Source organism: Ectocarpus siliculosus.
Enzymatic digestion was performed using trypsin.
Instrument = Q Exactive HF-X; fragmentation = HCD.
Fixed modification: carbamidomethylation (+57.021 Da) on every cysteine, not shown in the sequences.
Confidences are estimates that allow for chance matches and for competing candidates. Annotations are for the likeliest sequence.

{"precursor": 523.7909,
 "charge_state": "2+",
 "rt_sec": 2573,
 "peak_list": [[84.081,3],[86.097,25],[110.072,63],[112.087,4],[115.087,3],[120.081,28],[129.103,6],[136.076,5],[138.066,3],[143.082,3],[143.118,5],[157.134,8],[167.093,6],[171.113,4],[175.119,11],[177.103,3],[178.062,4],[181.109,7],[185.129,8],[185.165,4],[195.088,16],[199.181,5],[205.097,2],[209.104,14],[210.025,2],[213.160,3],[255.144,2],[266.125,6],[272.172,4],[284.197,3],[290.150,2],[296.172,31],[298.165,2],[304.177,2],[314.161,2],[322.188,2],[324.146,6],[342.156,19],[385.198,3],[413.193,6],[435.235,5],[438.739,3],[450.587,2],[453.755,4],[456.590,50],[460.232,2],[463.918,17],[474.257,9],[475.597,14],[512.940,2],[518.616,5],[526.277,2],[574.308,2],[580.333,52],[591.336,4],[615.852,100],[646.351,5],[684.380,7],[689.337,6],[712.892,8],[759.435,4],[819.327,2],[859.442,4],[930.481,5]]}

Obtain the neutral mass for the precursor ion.
Evaluating 2 × (m/z − 1.00728) gives 1045.567 Da.

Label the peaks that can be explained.
  175.12 y1
  272.17 y2
  435.24 y3
  591.34 y4
  296.17 y4^2
  438.74 y7^2
  474.26 y8^2
  171.11 b2
  255.14 y2-NH3
  574.31 y4-NH3
  689.34 y5-NH3
  859.44 y7-NH3
  930.48 y8-NH3
  298.17 b6-NH3^2
  143.12 a2
  86.10 Imm-L/I
  112.09 Imm-R-NH3
  136.08 Imm-Y

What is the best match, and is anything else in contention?
- VAGIDRYPR (99%)

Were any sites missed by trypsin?
1 missed: after R6.